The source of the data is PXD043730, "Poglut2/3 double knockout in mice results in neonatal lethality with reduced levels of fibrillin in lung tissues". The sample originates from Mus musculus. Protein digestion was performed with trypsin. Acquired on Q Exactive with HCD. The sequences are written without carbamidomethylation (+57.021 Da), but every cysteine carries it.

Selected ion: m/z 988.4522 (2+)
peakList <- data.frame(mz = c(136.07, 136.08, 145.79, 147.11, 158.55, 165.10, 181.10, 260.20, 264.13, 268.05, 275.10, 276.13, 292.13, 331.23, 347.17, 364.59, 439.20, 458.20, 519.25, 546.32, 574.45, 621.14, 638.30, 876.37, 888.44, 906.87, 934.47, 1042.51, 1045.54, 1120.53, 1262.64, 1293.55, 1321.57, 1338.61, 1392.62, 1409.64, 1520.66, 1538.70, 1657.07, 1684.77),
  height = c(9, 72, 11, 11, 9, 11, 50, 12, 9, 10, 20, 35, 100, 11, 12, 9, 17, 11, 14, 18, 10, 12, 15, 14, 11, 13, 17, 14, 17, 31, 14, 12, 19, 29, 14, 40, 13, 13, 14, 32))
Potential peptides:
- YQFQAW(diox)GECDLNTALK: 90%
Precursor mass error: +5.9 ppm
Explained intensity: 65%
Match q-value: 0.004
Neutral mass: 1974.890 Da
Order not shown by the fragments: Y1-Q2, G7-E8, C9-L11, N12-T13
Assigned peaks:
Imm-Y 136.08
y1 147.11
y2 260.20
a2 264.13
b2-NH3 275.10
internal-QF 276.13
b2 292.13
y3 331.23
internal-FQA 347.17
b3 439.20
y5 546.32
b5 638.30
y8 934.47
y10 1120.53
y11-NH3 1321.57
y11 1338.61
y12-NH3 1392.62
y12 1409.64
y13-NH3 1520.66
y14 1684.77